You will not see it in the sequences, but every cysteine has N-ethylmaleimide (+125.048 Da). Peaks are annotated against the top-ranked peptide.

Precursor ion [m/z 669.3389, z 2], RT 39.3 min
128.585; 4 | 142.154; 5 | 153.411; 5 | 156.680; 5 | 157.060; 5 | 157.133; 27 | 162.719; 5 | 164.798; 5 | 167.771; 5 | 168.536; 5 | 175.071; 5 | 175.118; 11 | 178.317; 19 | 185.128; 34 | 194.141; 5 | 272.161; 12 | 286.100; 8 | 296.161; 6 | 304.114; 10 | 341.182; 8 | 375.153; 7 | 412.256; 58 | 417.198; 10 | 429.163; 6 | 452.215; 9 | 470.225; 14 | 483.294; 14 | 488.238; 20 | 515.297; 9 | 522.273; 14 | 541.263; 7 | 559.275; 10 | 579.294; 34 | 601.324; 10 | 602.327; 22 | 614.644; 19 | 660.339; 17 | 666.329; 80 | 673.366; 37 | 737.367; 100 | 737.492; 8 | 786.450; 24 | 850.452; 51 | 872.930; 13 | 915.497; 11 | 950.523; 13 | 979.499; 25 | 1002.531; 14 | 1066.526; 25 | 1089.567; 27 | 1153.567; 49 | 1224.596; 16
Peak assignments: internal SS-H2O 157.060, a2+ 157.133, internal SS 175.071, y1+ 175.118, b2+ 185.128, b3+ 272.161, internal SSE 304.114, b4-H2O+ 341.182, internal ASSE 375.153, internal SSEL 417.198, b5-H2O+ 470.225, b5+ 488.238, y5-CH4SO+ 515.297, y4+ 522.273, y5+ 579.294, b6+ 601.324, y6-CH4SO+ 602.327, prec-H2O++ 660.339, y6+ 666.329, y7-CH4SO+ 673.366, y7+ 737.367, y8-CH4SO+ 786.450, y8+ 850.452, y9-CH4SO+ 915.497, y9+ 979.499, y10-CH4SO+ 1002.531, y10+ 1066.526, y11-CH4SO+ 1089.567, y11+ 1153.567, y12+ 1224.596
Candidates, best first:
1) IASSELASGSLM(ox)R 99%
Elemental formula: C54H96N16O21S
Calculated monoisotopic mass: 1336.6657 Da
Mass error: -1.8 ppm
Measured neutral mass: 1336.663 Da

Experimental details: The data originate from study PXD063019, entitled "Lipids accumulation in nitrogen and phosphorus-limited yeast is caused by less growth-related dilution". Species listed for the study: Yarrowia lipolytica and Rhodotorula toruloides. Experimental condition: strain: IFO0880; material: cells; method: label-free data-dependent acquisition, Orbitrap Fusion Lumos. Peptides were produced with trypsin as the protease. Fragmentation used: HCD.